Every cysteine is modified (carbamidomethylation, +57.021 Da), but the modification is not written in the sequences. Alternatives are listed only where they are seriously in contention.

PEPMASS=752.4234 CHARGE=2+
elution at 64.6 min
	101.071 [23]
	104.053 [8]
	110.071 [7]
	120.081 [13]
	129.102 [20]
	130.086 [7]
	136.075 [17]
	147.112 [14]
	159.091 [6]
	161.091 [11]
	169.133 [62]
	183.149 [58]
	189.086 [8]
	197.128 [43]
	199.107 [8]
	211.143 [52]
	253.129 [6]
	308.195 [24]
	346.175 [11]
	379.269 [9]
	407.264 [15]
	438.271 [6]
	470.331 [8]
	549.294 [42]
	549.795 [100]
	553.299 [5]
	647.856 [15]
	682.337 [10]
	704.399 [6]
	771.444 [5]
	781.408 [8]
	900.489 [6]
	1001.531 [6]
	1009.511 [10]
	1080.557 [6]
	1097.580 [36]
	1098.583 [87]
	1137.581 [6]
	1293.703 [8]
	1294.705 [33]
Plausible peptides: {"PLPVPTEEGNPLLK": 0.85, "something else": 0.15}
Calculated monoisotopic mass: 1502.8344 Da; Precursor mass error: -1.5 ppm; Bond coverage: 5 of 13; Source protein: Neutral amino acid transporter B(0) (SLC1A5, Q15758); Taxon: Homo sapiens; Peptide ends: one end was not made by the enzyme; Residues whose order the peaks leave open: P1-L2, P5-N10, P11-L13
Assignments: a2 (183.149); b2 (211.143); y10²⁺ (549.294); y10 (1097.580); b3 (308.195); y1-H2O (129.102); b4 (407.264); y1 (147.112); a4 (379.269); y12 (1293.703); y4 (470.331); y1-NH3 (130.086); internal-NPLL (438.271); y10-NH3 (1080.557)

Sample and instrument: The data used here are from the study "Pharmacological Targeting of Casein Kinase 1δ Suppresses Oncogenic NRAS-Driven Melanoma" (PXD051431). Organism(s): Homo sapiens. Recorded for this sample: material: cells; treatment: bait: FLAG-S-USP46; extract: tandem affinity purification (anti-FLAG then S-protein). The protease used was trypsin. These are HCD spectra acquired on Q Exactive.